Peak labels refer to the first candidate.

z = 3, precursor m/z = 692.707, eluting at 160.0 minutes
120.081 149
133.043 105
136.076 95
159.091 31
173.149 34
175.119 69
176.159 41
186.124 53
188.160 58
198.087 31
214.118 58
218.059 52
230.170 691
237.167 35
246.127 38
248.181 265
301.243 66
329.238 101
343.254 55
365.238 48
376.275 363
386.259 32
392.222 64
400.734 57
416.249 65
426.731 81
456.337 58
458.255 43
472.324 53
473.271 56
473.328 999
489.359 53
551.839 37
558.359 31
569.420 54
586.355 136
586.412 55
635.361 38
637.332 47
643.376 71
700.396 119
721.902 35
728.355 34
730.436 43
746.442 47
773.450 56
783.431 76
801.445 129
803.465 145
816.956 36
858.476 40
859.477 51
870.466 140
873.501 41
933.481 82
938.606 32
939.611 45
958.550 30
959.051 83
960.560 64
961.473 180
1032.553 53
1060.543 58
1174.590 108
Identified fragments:
- immonium C(cam), 133.043
- immonium W, 159.091
- int(VN-CO), 186.124
- int(VN), 214.118
- int(GC(cam)), 218.059
- whole tag, 230.170
- y2++, 237.167
- y1+, 376.275
- b1+, 416.249
- b2+, 473.271
- y2+, 473.328
- a3+, 558.359
- b3+, 586.355
- y3+, 586.412
- b4+, 643.376
- b5+, 700.396
- y4+, 746.442
- a6+, 773.450
- b6-H2O+, 783.431
- b6+, 801.445
- y5+, 803.465
- a7+, 933.481
- b7+, 961.473
- a8+, 1032.553
- b8+, 1060.543
- b9+, 1174.590
Match: (tmt)-WGLGGTC(cam)VNVGC(cam)IPK(tmt)
Conf.: confident, 99%
PTMs: a TMT 6/10/11-plex tag on the N-terminus, carbamidomethylation on C7, carbamidomethylation on C12 and a TMT 6/10/11-plex tag on K15 | Formula: C86[13C]8H152N22[15N]2O24S2 | Calculated monoisotopic mass: 2075.1062 Da | Cleavages seen: 14 of 14

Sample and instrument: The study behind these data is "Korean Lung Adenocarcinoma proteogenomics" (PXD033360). The origin of the sample is Homo sapiens. Conditions of this sample: material: lung tissue; clinical group: never-smoker lung adenocarcinoma without EGFR or ALK alteration; extract: tryptic peptides, high-pH reversed-phase fraction, global proteome; fraction: 22. Cleavage enzyme: trypsin. Measured on Q Exactive (HCD).